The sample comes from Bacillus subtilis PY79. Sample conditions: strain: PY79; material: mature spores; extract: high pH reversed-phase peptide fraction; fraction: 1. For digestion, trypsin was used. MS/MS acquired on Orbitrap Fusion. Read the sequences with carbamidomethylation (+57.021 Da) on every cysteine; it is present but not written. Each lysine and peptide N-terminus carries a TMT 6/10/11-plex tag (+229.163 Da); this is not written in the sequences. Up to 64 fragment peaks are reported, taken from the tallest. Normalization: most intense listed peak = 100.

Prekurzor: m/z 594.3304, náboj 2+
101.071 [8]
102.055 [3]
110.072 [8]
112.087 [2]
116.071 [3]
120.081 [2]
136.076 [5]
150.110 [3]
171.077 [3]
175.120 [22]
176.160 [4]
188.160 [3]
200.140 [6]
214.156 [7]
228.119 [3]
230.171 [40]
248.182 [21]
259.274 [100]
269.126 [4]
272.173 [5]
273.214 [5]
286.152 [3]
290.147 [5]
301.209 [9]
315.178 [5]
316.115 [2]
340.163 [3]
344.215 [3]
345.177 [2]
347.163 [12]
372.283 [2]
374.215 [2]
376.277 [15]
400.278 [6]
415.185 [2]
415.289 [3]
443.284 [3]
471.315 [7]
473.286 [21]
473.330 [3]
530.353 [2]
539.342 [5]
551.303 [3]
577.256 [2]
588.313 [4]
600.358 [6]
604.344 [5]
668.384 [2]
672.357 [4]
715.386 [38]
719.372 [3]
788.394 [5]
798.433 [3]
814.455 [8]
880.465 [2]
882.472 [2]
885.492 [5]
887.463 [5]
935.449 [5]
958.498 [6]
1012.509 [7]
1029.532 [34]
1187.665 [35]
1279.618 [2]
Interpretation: AVAEDVAQR
Posterior probability: 0.99
Elemental formula: C47[13C]4H87N14[15N]O17
Share of listed intensity explained: 43%
Bond coverage: 8 of 8
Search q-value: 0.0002
Taxon: Bacillus subtilis
Peak annotations: 175.120 -> y1, 374.215 -> y3, 473.286 -> y4, 588.313 -> y5, 788.394 -> y7, 887.463 -> y8, 301.209 -> b1, 400.278 -> b2, 471.315 -> b3, 600.358 -> b4, 715.386 -> b5, 814.455 -> b6, 885.492 -> b7, 286.152 -> y2-NH3, 273.214 -> a1, 372.283 -> a2, 1187.665 -> p, 316.115 -> internal AED, 415.185 -> internal VAED, 101.071 -> immonium Q, 102.055 -> immonium E, 112.087 -> immonium R-NH3, 230.171 -> tag ion